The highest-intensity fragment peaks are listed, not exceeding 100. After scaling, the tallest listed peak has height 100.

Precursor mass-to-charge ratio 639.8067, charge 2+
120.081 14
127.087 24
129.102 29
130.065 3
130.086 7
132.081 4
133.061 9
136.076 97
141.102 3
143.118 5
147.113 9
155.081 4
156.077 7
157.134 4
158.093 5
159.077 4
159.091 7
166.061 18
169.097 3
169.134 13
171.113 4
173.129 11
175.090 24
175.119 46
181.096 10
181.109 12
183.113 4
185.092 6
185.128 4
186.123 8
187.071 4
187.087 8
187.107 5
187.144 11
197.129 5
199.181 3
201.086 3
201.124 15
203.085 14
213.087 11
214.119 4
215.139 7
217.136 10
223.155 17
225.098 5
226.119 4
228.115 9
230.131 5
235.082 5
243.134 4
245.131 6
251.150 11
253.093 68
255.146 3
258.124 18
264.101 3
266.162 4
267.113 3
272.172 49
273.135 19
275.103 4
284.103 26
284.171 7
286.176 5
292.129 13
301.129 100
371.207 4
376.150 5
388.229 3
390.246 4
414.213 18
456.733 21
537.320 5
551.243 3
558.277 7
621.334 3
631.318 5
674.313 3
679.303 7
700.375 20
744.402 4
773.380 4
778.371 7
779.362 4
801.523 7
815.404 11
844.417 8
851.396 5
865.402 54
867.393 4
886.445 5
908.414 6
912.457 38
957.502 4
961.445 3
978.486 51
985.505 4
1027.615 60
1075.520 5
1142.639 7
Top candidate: YHISVQNMMR
How sure: near certain, 99%
Mods: none
Formula: C54H87N17O15S2
Mass error: -1.6 ppm
Matched intensity: 32%
Cleavages seen: 7 of 9
Protein match: ATP synthase peripheral stalk subunit b, mitochondrial (Atp5pb, Q9CQQ7)
Protein positions: 199-208
Order not fixed by the main ion series: N7-M9
Assignments:
y_1: 175.119
y_4: 551.243
y_5: 679.303
y_6: 778.371
y_7: 865.402
y_8: 978.486
y_9^2: 558.277
b_2: 301.129
b_3: 414.213
y_1-NH3: 158.093
a_2: 273.135
imm. Y: 136.076

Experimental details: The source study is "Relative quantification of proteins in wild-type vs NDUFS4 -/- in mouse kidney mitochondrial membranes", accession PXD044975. The sample was prepared from Mus musculus. Sample conditions: material: kidney mitochondrial membranes; genotype: wild type; health: healthy; time: age 4-5 weeks. Protease for the digest: trypsin. Precursors were fragmented using HCD; instrument: Q Exactive HF.